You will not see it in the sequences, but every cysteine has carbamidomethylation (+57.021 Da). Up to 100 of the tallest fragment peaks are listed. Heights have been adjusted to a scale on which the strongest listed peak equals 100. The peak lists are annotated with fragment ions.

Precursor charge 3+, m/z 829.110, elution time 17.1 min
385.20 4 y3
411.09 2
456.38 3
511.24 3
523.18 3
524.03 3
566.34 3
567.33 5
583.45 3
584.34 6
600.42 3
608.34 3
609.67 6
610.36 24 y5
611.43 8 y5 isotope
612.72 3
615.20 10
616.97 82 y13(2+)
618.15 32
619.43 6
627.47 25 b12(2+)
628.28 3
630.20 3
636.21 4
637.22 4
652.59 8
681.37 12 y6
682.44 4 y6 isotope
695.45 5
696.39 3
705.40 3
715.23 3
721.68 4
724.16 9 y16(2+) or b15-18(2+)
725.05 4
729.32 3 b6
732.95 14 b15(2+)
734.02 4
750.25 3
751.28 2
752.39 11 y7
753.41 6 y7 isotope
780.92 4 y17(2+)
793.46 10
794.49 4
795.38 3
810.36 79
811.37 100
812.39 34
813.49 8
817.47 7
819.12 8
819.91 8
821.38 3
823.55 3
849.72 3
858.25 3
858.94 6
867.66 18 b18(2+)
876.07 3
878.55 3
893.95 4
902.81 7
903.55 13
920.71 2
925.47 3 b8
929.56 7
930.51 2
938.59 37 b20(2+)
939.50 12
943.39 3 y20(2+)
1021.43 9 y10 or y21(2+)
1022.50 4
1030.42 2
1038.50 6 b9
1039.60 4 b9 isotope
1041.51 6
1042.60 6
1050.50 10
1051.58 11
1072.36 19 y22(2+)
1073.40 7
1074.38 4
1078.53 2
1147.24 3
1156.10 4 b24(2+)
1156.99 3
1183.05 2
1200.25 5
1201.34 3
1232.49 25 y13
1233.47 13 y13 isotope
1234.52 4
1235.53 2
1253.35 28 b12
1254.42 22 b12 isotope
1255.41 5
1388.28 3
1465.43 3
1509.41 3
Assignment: NDITREPVLGSAPGGPTAAAPQPLR, probability 0.99
Theoretical neutral mass: 2484.3085 Da; Bonds covered: 12 of 24; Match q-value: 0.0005; Order not fixed by the main ion series: N1-I3, T4-R5, P7-V8, G10-A12, P13-G15, P16-A18, P21-Q22, P23-L24

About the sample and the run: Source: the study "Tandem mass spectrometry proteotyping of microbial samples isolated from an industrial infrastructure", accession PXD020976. The peptides come from proteins digested with trypsin. Note that the instrument was LTQ Orbitrap. Fragment tolerance: 0.5 m/z.